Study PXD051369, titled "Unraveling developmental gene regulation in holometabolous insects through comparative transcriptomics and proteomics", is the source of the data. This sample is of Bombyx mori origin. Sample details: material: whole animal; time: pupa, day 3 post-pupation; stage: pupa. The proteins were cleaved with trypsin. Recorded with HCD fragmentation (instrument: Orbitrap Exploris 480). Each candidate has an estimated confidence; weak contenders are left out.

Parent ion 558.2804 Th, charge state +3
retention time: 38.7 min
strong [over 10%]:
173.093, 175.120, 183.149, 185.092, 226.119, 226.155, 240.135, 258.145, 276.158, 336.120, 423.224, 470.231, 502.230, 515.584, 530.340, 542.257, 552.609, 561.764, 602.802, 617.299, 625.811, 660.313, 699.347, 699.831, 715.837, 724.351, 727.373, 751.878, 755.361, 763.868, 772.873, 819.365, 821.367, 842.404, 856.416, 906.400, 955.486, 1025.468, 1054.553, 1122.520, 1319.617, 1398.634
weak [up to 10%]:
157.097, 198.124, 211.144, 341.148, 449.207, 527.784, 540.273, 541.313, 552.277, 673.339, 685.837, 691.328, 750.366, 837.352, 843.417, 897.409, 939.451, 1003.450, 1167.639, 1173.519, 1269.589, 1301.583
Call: KPQDNLRPEGDFEK (firm)
PTMs: none; Chemical formula: C72H113N21O25; Precursor mass error: -1.4 ppm; Explained intensity: 42%; Backbone bonds with an ion: 8 of 13
Peak assignments: 226.119 = b4-H2O²⁺ | 226.155 = b2 | 258.145 = y2-H2O | 276.158 = y2 | 341.148 = internal PQD | 423.224 = y3 | 515.584 = y13³⁺ | 552.277 = p-H2O³⁺ | 552.609 = p-NH3³⁺ | 602.802 = y10²⁺ | 617.299 = b11-NH3²⁺ | 625.811 = b11²⁺ | 660.313 = y11²⁺ | 699.347 = b12²⁺ | 715.837 = y12-NH3²⁺ | 724.351 = y12²⁺ | 755.361 = b13-NH3²⁺ | 763.868 = b13²⁺ | 772.873 = y13²⁺ | 821.367 = y7 | 1319.617 = y11